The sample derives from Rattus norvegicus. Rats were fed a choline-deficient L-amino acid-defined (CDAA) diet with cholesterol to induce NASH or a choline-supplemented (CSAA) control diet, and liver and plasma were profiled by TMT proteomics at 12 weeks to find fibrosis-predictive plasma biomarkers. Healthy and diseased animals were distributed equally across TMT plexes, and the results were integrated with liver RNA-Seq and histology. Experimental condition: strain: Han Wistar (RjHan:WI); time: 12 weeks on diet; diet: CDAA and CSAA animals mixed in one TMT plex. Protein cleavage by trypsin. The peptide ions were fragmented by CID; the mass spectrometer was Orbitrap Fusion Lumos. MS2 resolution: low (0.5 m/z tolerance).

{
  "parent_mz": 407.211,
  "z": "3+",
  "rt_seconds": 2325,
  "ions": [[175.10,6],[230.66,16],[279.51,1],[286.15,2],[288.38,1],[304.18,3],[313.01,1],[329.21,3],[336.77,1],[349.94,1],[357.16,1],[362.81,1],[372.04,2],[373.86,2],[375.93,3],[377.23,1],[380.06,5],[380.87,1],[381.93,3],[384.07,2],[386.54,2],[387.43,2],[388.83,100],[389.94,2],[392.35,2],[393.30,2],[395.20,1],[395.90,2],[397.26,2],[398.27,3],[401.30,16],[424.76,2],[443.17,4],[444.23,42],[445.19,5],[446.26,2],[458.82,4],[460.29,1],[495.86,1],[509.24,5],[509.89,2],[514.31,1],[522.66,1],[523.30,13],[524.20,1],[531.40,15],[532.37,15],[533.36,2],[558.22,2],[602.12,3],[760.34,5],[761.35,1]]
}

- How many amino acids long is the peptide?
  Its length is 8 residues.

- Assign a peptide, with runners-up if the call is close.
  [+229.1629]-VDSNDRER (99%)

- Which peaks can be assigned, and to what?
  175.10 y(1)
230.66 y(3)²⁺ or y(5)³⁺
304.18 y(2)
329.21 b(1)
388.83 y(6)²⁺
401.30 parent-H2O³⁺
443.17 y(3)-NH3
444.23 b(2)
445.19 b(2) M+1
458.82 b(6)²⁺
523.30 b(7)²⁺
531.40 b(3)
558.22 y(4)-NH3
760.34 b(5)
761.35 b(5) M+1

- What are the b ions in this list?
  b1, b2, b3, b5, b6 and b7.

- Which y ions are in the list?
  y1, y2 and y6.